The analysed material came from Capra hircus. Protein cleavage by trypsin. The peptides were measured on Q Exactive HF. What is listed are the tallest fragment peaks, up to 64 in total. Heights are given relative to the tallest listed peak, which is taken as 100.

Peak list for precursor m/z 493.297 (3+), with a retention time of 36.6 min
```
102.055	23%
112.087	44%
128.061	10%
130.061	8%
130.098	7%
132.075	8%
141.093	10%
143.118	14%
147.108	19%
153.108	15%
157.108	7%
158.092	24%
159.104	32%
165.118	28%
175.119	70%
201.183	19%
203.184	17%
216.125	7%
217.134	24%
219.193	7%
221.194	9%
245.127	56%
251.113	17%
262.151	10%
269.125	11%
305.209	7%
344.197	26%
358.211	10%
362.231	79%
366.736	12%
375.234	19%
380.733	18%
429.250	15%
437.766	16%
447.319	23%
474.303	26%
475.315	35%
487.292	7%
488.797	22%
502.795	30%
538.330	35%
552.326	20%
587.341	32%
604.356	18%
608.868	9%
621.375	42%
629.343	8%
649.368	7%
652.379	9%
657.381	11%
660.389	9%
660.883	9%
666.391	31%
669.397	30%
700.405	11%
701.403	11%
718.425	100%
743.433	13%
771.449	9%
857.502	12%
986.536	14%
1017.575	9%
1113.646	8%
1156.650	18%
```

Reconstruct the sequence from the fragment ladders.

The precursor ion (m/z 493.297, charge 3+) has a neutral mass of 1476.869 Da.

Start at 19.018 (water plus a proton) and follow the y series from the C-terminus:
y1 175.119: +156.101 = R
y2 262.151: +87.032 = S
y3 375.234: +113.083 = L/I
y4 474.303: +99.069 = V
y5 621.375: +147.072 = F
y6 718.425: +97.050 = P
Difference between MH+ and the last y ion: 759.45 = residues left unassigned

b ladder, starting at 1.007 for a proton, read from the N-terminus:
b1 362.231: +361.224 = G with the terminal +304.21
b2 475.315: +113.084 = L/I
b3 604.356: +129.041 = E
b5 857.502: +253.146 = a gap that fits P + R (order open)

The complement of y 718.425 lies 156.10 from b 604.356: R

The match is (itraq8)-GIERPFVLSR (calculated mass 1476.872 Da). Caveat: nothing in these steps tells L from I.

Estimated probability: 99%
Fragment assignments:
102.06: imm. E
112.09: imm. R-NH3
157.11: y(1)-H2O
158.09: y(1)-NH3
175.12: y(1)
245.13: y(2)-NH3
262.15: y(2)
305.21: cleaved tag
344.20: int(PFV)
358.21: y(3)-NH3
362.23: b(1)
375.23: y(3)
380.73: b(4)^2+
429.25: y(7)-NH3^2+
437.77: y(7)^2+
447.32: a(2)
474.30: y(4)
475.32: b(2)
487.29: p-H2O^3+
502.80: b(6)^2+
552.33: b(7)^2+
604.36: b(3)
608.87: b(8)^2+
621.38: y(5)
652.38: b(9)^2+
700.41: y(6)-H2O
701.40: y(6)-NH3
718.43: y(6)
743.43: b(4)-NH3
857.50: b(5)
986.54: y(8)-NH3